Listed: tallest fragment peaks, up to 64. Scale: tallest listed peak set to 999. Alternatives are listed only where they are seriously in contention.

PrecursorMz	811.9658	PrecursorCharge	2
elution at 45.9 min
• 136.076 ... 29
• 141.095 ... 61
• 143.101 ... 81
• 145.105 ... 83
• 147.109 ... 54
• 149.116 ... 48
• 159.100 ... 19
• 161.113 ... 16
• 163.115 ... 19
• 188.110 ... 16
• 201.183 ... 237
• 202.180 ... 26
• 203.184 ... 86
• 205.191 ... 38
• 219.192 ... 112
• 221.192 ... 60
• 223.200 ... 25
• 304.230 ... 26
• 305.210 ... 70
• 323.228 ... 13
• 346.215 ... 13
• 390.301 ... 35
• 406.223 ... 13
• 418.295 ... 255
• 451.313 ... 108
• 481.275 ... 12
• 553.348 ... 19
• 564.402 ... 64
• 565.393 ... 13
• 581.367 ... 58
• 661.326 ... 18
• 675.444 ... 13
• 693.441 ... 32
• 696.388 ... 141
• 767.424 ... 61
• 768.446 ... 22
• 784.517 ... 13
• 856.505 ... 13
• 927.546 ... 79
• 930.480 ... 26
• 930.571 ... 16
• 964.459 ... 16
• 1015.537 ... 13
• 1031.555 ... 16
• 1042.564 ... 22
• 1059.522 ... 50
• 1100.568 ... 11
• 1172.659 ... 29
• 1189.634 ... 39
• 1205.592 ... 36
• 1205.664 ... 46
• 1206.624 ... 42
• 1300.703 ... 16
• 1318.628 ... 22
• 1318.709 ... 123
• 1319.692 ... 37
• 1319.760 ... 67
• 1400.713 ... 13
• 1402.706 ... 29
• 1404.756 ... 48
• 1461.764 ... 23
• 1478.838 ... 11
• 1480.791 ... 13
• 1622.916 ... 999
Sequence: (itraq8)-LYDAYELK(itraq8)
Certainty: 99%
Modifications: an iTRAQ 8-plex tag on the N-terminus and an iTRAQ 8-plex tag on K8
Elemental formula: C62[13C]14H119N15[15N]2O21
Error: -0.4 ppm
Marked peaks:
• 136.076 ... 29 imm. Y
• 141.095 ... 61 ?
• 143.101 ... 81 ?
• 145.105 ... 83 ?
• 147.109 ... 54 ?
• 149.116 ... 48 ?
• 159.100 ... 19 ?
• 161.113 ... 16 ?
• 163.115 ... 19 ?
• 188.110 ... 16 ?
• 201.183 ... 237 ?
• 202.180 ... 26 ?
• 203.184 ... 86 ?
• 205.191 ... 38 ?
• 219.192 ... 112 ?
• 221.192 ... 60 ?
• 223.200 ... 25 ?
• 304.230 ... 26 ?
• 305.210 ... 70 tag ion
• 323.228 ... 13 ?
• 346.215 ... 13 ?
• 390.301 ... 35 a1
• 406.223 ... 13 ?
• 418.295 ... 255 b1
• 451.313 ... 108 y1
• 481.275 ... 12 ?
• 553.348 ... 19 ?
• 564.402 ... 64 y2
• 565.393 ... 13 ?
• 581.367 ... 58 b2
• 661.326 ... 18 ?
• 675.444 ... 13 y3-H2O
• 693.441 ... 32 y3
• 696.388 ... 141 b3
• 767.424 ... 61 b4
• 768.446 ... 22 ?
• 784.517 ... 13 ?
• 856.505 ... 13 y4
• 927.546 ... 79 y5
• 930.480 ... 26 b5
• 930.571 ... 16 ?
• 964.459 ... 16 ?
• 1015.537 ... 13 ?
• 1031.555 ... 16 ?
• 1042.564 ... 22 y6
• 1059.522 ... 50 b6
• 1100.568 ... 11 ?
• 1172.659 ... 29 ?
• 1189.634 ... 39 ?
• 1205.592 ... 36 ?
• 1205.664 ... 46 ?
• 1206.624 ... 42 ?
• 1300.703 ... 16 ?
• 1318.628 ... 22 ?
• 1318.709 ... 123 ?
• 1319.692 ... 37 ?
• 1319.760 ... 67 ?
• 1400.713 ... 13 ?
• 1402.706 ... 29 ?
• 1404.756 ... 48 ?
• 1461.764 ... 23 ?
• 1478.838 ... 11 ?
• 1480.791 ... 13 ?
• 1622.916 ... 999 parent

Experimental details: The sample is from Homo sapiens. Sample conditions: strain: Calu-3; material: cells. Protein cleavage by trypsin. MS instrument: TripleTOF 5600.